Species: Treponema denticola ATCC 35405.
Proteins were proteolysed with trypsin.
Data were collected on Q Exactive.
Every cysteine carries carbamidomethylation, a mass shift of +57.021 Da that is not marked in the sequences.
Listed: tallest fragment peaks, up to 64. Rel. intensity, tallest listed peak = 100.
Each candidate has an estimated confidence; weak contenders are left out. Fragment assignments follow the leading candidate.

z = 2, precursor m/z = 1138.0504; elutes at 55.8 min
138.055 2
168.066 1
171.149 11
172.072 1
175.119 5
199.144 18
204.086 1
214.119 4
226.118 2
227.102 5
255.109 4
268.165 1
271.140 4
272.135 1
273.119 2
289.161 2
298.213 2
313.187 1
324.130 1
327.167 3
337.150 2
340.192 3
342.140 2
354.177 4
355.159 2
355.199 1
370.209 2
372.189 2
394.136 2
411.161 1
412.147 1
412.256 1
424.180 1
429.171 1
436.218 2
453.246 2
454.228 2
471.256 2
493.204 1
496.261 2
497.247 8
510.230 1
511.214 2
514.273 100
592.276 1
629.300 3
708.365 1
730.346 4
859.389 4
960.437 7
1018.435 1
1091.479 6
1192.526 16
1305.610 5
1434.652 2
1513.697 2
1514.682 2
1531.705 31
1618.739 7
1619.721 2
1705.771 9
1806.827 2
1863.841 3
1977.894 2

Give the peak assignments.
171.15 is a2, 172.07 is internal NG, 175.12 is y1, 199.14 is b2, 214.12 is internal VN, 226.12 is internal PQ, 227.10 is internal PE, 255.11 is internal NGT-H2O, 271.14 is internal VNG, 272.14 is y2-NH3, 273.12 is internal NGT, 289.16 is y2, 298.21 is b3, 313.19 is internal VVN, 370.21 is internal VVNG, 372.19 is internal VNGT, 412.26 is b4, 496.26 is y4-H2O, 497.25 is y4-NH3, 514.27 is y4, 629.30 is y5, 730.35 is y6, 859.39 is y7, 960.44 is y8, 1091.48 is y9, 1192.53 is y10, 1305.61 is y11, 1434.65 is y12, 1513.70 is y13-H2O, 1514.68 is y13-NH3, 1531.71 is y13, 1618.74 is y14, 1705.77 is y15, 1806.83 is y16, 1863.84 is y17, 1977.89 is y18

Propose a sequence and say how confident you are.
VVVNGTSSPEITMTETDPQNR
Assignment confidence: 99%